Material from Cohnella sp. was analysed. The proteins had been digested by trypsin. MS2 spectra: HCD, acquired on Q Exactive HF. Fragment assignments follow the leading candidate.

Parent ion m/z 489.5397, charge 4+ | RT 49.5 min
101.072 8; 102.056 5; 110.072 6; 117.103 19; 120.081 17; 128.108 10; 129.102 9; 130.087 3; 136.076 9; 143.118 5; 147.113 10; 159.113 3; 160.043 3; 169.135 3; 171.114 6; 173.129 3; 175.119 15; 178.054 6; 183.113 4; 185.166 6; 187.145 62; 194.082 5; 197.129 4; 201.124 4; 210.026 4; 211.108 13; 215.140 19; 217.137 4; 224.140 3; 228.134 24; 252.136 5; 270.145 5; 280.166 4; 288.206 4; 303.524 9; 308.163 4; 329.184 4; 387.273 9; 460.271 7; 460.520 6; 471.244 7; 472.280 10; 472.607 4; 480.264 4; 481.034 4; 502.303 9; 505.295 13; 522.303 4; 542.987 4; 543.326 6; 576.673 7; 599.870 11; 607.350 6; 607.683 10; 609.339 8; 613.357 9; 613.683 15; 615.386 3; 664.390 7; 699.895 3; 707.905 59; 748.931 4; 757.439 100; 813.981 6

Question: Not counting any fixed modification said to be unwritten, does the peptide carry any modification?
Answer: Yes. Reportable: deamidation on N6.

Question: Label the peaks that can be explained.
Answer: 175.119 (y1 +R), 387.273 (y3 +IV), 502.303 (y4 +D), 615.386 (y5 +I), 707.905 (y12^2), 757.439 (y13^2 +V), 505.295 (y13^3), 813.981 (y14^2 +I), 542.987 (y14^3), 576.673 (y15^3 +T), 228.134 (b2 +VQ), 329.184 (b3 +T), 748.931 (y13-NH3^2), 211.108 (b2-NH3), 187.145 (int TI-CO), 197.129 (int TI-H2O), 215.140 (int TI), 101.072 (imm Q), 102.056 (imm E), 543.326 (y14^3 13C)

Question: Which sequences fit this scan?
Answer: VQTIVN[+0.9840]ELKGEKIDIVR [strong, 90%]

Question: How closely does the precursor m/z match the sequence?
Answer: Error +10.1 ppm vs. calculated m/z 489.5347.

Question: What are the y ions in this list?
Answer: y1, y3, y4, y5, y12, y13, y14 and y15.

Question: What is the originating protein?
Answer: Transcription termination/antitermination protein NusA (nusA, A0ABT6TH69, Cohnella hashimotonis), residues 258 to 274.

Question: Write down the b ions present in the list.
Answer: b2 and b3.